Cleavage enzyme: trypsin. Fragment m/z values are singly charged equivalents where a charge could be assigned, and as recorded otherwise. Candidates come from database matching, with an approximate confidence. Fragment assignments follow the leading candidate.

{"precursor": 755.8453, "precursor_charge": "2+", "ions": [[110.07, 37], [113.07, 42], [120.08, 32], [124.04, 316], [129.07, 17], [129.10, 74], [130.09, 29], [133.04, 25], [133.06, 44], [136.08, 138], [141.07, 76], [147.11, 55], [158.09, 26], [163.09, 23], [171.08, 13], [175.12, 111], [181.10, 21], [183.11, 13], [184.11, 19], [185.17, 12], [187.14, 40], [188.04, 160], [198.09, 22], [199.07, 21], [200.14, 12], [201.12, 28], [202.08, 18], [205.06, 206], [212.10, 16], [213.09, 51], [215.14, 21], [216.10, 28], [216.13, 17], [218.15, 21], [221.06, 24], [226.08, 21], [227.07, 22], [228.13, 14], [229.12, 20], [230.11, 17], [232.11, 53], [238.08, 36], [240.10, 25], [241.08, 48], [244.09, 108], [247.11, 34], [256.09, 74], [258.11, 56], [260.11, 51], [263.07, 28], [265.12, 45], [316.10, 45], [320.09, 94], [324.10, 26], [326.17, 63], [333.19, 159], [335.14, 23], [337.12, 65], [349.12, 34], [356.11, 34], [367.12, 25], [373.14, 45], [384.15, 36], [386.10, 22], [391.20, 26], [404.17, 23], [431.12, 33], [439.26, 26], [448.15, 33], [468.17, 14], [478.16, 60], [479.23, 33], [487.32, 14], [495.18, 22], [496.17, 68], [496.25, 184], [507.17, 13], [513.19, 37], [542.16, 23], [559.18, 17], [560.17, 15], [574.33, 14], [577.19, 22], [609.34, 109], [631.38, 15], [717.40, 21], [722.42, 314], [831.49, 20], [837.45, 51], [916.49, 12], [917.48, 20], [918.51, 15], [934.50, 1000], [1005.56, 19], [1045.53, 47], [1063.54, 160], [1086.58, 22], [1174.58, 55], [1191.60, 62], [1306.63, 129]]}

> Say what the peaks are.
y1 = 175.12, y3 = 333.19, y4 = 496.25, y5 = 609.34, y6 = 722.42, y7 = 837.45, y8 = 934.50, y9 = 1063.54, y10 = 1191.60, y11 = 1306.63, b2 = 205.06, b3 = 320.09, b4 = 448.15, b5 = 577.19, y1-NH3 = 158.09, y4-NH3 = 479.23, y8-H2O = 916.49, y8-NH3 = 917.48, y9-H2O = 1045.53, y10-NH3 = 1174.58, b2-CH4SO = 141.07, b3-CH4SO = 256.09, b4-CH4SO = 384.15, b4-NH3 = 431.12, b5-CH4SO = 513.19, b5-H2O = 559.18, b5-NH3 = 560.17, int DL-CO = 201.12, int PD = 213.09, int DQ-CO = 216.10, int DL = 229.12, int QE-CO = 230.11, int QE-H2O = 240.10, int DQ = 244.09, int QE = 258.11, int M(+15.99)D = 263.07, int PDL = 326.17, int DQE = 373.14, int PDLL = 439.26, imm Y = 136.08

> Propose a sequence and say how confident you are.
GM(+15.99)DQEPDLLYGTR (confidence 0.99)